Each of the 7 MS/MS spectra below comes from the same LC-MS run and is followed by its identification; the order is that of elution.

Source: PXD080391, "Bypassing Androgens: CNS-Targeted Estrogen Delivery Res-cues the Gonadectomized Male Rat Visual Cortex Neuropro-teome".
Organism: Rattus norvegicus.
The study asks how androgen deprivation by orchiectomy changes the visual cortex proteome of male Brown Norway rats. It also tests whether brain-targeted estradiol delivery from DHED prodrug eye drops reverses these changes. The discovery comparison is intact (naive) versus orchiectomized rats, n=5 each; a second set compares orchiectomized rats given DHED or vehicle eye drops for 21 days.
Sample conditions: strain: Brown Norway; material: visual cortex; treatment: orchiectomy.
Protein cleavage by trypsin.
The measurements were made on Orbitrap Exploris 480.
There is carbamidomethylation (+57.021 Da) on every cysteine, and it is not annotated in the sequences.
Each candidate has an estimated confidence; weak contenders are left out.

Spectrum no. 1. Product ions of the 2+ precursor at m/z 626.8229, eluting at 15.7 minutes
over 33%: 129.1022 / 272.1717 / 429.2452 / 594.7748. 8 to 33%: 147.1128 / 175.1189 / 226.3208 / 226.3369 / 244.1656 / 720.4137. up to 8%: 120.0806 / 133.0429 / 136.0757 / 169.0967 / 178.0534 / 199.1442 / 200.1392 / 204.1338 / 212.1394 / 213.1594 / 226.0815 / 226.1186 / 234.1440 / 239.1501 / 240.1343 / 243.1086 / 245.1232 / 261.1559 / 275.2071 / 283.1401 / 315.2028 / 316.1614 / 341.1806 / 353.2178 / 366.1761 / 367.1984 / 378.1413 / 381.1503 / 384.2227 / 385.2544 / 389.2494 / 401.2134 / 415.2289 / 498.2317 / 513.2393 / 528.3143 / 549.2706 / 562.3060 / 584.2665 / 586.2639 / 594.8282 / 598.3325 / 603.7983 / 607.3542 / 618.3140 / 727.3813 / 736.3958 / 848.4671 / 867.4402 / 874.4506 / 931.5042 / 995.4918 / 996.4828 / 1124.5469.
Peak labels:
120.0806 immonium F
129.1022 y1-H2O
147.1128 y1
239.1501 b2-H2O
240.1343 b2-NH3
275.2071 y2
389.2494 y3
607.3542 y5
618.3140 precursor-NH3++
736.3958 y6
867.4402 y7
996.4828 y8
1124.5469 y9
Shortlist:
#1 KQEMEAFNKK, probability 0.90
Modified residues: none | Precursor mass error: +2.5 ppm | Measured neutral mass: 1251.631 Da

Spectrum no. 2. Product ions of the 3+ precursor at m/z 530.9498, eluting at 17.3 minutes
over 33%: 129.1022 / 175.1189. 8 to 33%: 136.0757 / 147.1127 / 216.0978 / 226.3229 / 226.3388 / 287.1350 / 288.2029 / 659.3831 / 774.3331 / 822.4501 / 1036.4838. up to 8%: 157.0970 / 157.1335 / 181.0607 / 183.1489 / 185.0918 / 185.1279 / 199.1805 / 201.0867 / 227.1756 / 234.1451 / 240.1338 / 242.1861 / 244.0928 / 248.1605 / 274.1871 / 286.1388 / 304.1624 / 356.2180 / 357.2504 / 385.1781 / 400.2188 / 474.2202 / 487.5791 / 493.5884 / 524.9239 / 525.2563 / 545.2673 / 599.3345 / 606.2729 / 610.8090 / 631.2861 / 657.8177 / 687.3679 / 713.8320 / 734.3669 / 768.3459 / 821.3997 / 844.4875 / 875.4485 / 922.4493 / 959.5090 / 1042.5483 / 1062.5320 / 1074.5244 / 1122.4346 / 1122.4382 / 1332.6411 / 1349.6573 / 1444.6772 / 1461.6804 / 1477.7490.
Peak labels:
129.1022 y1-H2O
147.1127 y1
234.1451 y2
242.1861 b2
474.2202 y4-NH3
606.2729 y5
610.8090 y11++
734.3669 y6
821.3997 y7
922.4493 y8
1036.4838 y9
1349.6573 y12
1477.7490 y13
Shortlist:
#1 LKEAINTSKDQESK, probability 0.90
Modified residues: none | Precursor mass error: +0.9 ppm | Measured neutral mass: 1589.828 Da

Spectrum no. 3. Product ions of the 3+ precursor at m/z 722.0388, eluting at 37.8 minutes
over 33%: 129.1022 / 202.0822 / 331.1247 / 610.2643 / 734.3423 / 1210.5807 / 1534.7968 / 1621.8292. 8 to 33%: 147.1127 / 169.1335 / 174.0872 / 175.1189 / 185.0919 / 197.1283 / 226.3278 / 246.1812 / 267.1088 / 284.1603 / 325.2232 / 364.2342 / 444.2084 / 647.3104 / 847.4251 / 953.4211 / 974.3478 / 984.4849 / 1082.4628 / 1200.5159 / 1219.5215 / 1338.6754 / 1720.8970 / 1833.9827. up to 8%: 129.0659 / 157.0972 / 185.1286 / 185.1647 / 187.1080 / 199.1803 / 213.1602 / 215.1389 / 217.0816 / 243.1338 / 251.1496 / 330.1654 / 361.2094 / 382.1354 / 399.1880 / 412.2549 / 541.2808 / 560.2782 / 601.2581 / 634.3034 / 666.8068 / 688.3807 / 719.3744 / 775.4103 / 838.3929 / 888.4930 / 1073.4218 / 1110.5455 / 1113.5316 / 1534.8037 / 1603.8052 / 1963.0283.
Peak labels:
157.0972 int SP-CO
169.1335 int PV-CO
174.0872 a2
175.1189 y1
185.0919 int SP
185.1647 int LV-CO
187.1080 int VS
197.1283 int PV
202.0822 b2
213.1602 int LV
215.1389 int EL-CO
217.0816 int SE
243.1338 int EL
251.1496 int HL
267.1088 int EH
284.1603 int VSP
325.2232 int PVK
330.1654 int SEL
331.1247 b3
412.2549 int SPVK
444.2084 b4
560.2782 y5
647.3104 y6
688.3807 int PVKPEH
719.3744 y13++
734.3423 y7
847.4251 y8
984.4849 y9
1113.5316 y10
1210.5807 y11
1338.6754 y12
1534.7968 y14
1603.8052 y15-H2O
1621.8292 y15
1720.8970 y16
1833.9827 y17
1963.0283 y18
Shortlist:
#1 NSELVSPVKPEHLSSGQAER, probability 0.99
Modified residues: none | Precursor mass error: +1.2 ppm | Measured neutral mass: 2163.095 Da

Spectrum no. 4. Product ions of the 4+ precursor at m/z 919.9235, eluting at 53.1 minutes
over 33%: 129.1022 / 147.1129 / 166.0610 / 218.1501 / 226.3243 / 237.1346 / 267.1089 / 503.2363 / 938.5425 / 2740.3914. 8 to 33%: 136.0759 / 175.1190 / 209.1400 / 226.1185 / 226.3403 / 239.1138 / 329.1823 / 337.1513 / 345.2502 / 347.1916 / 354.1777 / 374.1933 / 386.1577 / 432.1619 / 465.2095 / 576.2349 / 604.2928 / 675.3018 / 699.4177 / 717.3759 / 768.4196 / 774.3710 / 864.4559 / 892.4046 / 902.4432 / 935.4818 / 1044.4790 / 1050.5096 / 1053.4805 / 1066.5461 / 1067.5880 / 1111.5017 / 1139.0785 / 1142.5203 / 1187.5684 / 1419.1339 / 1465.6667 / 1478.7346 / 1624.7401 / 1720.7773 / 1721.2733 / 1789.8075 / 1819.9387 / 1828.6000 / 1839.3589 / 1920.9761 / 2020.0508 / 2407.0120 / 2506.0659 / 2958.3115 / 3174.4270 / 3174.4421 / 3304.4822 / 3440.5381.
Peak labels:
129.1022 y1-H2O
136.0759 immonium Y
147.1129 y1
209.1400 a2
218.1501 y2
237.1346 b2
329.1823 y3-H2O
347.1916 y3
374.1933 b3
503.2363 b4
604.2928 y6
717.3759 y7
935.4818 y9
1050.5096 y10
1187.5684 y11
1465.6667 y13
1720.7773 y30++
1721.2733 b30-H2O++
2407.0120 y21
3174.4421 y28
3440.5381 y30
Shortlist:
#1 VHHEPQLSDKVHNDAQNFDYDHDAFLGAEEAK, probability 0.90
Modified residues: none | Precursor mass error: +0.9 ppm | Measured neutral mass: 3675.665 Da

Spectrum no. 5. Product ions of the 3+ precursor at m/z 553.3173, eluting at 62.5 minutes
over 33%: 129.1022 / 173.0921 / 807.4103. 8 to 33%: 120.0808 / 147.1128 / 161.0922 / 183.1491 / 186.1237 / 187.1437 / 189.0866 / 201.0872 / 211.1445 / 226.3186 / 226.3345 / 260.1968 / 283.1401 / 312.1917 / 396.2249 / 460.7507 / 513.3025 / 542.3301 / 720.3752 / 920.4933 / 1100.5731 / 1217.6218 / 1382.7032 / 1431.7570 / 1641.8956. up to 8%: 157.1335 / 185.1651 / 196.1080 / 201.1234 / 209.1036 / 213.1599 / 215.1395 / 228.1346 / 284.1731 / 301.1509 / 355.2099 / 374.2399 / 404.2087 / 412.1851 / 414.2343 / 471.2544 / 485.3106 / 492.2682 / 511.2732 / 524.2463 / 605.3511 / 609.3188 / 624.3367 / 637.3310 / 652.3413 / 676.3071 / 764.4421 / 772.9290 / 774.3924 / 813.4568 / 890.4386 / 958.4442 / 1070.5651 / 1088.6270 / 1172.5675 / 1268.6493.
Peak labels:
129.1022 y1-H2O
147.1128 y1
471.2544 b4
772.9290 y13++
1088.6270 y9
Shortlist:
#1 IKNDVTELEDLIKK, probability 0.90
Modified residues: none | Precursor mass error: +0.2 ppm | Measured neutral mass: 1656.930 Da

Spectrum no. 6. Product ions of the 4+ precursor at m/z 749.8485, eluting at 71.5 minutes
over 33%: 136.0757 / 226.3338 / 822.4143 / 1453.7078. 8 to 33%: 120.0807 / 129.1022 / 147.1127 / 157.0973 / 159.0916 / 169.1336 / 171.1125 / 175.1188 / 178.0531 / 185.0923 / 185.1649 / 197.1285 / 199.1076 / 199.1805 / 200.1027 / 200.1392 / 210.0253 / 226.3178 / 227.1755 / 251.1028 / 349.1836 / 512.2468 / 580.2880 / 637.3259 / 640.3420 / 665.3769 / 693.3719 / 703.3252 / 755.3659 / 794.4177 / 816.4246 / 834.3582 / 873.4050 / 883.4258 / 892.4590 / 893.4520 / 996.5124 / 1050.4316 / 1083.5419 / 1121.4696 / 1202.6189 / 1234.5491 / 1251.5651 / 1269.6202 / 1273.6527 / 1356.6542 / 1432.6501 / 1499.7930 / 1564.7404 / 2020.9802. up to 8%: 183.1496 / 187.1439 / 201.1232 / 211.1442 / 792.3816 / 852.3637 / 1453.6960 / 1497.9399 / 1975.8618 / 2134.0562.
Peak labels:
120.0807 immonium F
136.0757 immonium Y
157.0973 int PS-CO
159.0916 immonium W
175.1188 y1
185.0923 int PS
200.1027 int AQ
201.1232 int SL
251.1028 int YS
349.1836 y3
512.2468 y4
580.2880 b4
640.3420 y5
665.3769 a5
693.3719 b5
755.3659 y6
794.4177 a6
822.4143 b6
873.4050 y14++
883.4258 y7
893.4520 b7
996.5124 y8
1083.5419 y9
1251.5651 b10
1269.6202 y10
1356.6542 y11
1453.7078 y12
1564.7404 y13-H2O
1975.8618 y16
Shortlist:
#1 FREFLEAQDDYEPSWSLQDKYSSR, probability 0.99
Modified residues: none | Precursor mass error: +0.8 ppm | Measured neutral mass: 2995.365 Da

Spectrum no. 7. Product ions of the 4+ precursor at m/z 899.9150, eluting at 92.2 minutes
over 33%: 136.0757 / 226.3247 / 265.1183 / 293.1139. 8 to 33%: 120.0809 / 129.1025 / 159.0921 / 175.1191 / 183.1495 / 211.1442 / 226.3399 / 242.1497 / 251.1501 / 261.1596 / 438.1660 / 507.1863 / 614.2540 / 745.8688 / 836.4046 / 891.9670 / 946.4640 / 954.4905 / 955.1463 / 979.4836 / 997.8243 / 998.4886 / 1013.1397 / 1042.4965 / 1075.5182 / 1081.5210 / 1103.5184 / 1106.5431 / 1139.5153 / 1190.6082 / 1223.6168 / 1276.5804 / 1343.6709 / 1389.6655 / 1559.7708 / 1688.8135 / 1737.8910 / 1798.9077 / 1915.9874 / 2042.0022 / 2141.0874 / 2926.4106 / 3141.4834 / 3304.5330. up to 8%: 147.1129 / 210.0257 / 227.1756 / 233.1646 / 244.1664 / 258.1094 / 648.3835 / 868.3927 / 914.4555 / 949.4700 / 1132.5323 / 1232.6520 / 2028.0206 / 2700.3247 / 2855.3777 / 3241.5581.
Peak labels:
136.0757 immonium Y
175.1191 y1
258.1094 int ADA
265.1183 a2
293.1139 b2
438.1660 b3-H2O
836.4046 y14-NH3++
979.4836 y8
1075.5182 y9-CH4SO
1139.5153 y9
1276.5804 y10
1389.6655 y11
1559.7708 y13
1688.8135 y14
1737.8910 y15-CH4SO
3141.4834 y27
3304.5330 y28
Shortlist:
#1 EYYSEADASHCIQQILEAVLHCHQM(ox)GVVHR, probability 0.90
Modified residues: oxidation on M25 | Precursor mass error: -2.4 ppm | Measured neutral mass: 3595.631 Da